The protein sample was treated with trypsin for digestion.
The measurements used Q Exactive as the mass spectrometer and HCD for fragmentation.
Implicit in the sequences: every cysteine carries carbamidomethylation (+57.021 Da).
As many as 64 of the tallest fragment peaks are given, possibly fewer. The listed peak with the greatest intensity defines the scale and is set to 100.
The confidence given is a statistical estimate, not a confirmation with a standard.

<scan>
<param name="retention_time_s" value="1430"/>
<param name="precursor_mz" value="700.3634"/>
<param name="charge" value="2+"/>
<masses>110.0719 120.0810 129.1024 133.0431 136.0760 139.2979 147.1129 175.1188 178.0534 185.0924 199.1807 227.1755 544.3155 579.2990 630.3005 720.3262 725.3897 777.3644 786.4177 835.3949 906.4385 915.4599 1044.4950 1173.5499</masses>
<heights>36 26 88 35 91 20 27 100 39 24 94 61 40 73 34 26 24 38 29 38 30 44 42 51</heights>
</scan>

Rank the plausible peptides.
ILEEENQQLQR
Probability correct: 99%

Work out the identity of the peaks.
175.1188 = y1 | 544.3155 = y4 | 786.4177 = y6 | 915.4599 = y7 | 1044.4950 = y8 | 1173.5499 = y9 | 227.1755 = b2 | 199.1807 = a2